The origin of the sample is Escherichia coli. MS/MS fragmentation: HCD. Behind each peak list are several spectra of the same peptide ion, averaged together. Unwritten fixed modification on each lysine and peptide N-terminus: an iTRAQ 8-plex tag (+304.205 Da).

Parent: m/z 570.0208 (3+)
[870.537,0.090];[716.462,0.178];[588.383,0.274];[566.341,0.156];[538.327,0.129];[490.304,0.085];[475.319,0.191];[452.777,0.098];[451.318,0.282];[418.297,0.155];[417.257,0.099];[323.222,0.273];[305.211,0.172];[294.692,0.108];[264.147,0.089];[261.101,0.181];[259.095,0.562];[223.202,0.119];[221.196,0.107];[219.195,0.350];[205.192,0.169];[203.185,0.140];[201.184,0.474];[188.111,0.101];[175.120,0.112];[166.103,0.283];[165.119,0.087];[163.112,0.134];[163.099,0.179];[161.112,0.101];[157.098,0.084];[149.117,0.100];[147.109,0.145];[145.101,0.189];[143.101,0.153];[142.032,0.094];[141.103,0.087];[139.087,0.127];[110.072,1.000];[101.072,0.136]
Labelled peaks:
451.318 → y1
294.692 → y2^2+
418.297 → b1
475.319 → b2
716.462 → b4
870.537 → b6
101.072 → imm. Q
110.072 → imm. H
305.211 → tag ion
Candidates:
* IGIQPGHIHK | very strong, 99%
Intensity explained: 30%; Bond coverage: 6 of 9